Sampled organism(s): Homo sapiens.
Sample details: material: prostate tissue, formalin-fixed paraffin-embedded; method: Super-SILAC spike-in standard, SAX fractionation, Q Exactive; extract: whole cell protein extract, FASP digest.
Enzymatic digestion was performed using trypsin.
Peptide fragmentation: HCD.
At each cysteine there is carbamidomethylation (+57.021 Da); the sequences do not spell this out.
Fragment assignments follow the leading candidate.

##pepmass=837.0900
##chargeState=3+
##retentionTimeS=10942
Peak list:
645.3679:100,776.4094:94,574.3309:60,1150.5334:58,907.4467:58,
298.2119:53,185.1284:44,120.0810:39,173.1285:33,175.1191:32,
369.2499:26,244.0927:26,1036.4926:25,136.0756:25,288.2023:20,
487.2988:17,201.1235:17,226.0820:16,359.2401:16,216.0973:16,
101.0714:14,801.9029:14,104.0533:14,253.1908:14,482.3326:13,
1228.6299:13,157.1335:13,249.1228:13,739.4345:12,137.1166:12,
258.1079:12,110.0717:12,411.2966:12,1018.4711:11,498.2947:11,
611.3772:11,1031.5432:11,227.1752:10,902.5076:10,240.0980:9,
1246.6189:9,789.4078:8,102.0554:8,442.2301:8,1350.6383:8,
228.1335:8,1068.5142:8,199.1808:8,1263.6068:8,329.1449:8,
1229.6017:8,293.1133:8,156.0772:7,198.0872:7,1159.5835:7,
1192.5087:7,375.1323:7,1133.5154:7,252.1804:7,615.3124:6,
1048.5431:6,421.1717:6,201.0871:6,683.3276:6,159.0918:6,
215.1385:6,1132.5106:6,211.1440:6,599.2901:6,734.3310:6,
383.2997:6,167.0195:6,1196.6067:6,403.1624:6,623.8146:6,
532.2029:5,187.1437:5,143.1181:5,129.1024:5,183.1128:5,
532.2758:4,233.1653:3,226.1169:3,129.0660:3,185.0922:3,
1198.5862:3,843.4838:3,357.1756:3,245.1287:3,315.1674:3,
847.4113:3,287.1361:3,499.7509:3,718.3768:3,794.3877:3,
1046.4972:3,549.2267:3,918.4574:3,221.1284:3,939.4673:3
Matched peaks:
- y1, 175.1191
- y2, 288.2023
- y3, 359.2401
- y4, 487.2988
- y5, 574.3309
- y6, 645.3679
- y7, 776.4094
- y8, 907.4467
- y9, 1036.4926
- y10, 1150.5334
- y11, 1263.6068
- y12, 1350.6383
- y21^2, 1198.5862
- b2, 185.1284
- b3, 298.2119
- b4, 411.2966
- b5, 482.3326
- b6, 611.3772
- b7, 739.4345
- b8, 902.5076
- b9, 1031.5432
- b11, 1246.6189
- y9-H2O, 1018.4711
- y10-NH3, 1133.5154
- b11-H2O, 1228.6299
- b11-NH3, 1229.6017
- a2, 157.1335
- a4, 383.2997
- int SI-CO, 173.1285
- int SI-H2O, 183.1128
- int QS-H2O, 198.0872
- int IL-CO, 199.1808
- int AE, 201.0871
- int SI, 201.1235
- int QS, 216.0973
- int NE-H2O, 226.0820
- int IL, 227.1752
- int IN, 228.1335
- int EQ-H2O, 240.0980
- int NE, 244.0927
- int EQ, 258.1079
- int ASQ, 287.1361
- int YE, 293.1133
- int SIN, 315.1674
- int AEQ, 329.1449
- int INE, 357.1756
- int AILA, 369.2499
- int NEM, 375.1323
- int EQY-H2O, 403.1624
- int EQY, 421.1717
- int LAEQ, 442.2301
- int QYEQ, 549.2267
- imm(Q), 101.0714
- imm(E), 102.0554
- imm(M), 104.0533
- imm(Y), 136.0756
Proposed sequence: LAILAEQYEQSINEMMASQALR (secure, 99%)
Formula: C107H177N29O36S2; Theoretical neutral mass: 2508.2352 Da; Bond coverage: 21 of 21; Organism: Homo sapiens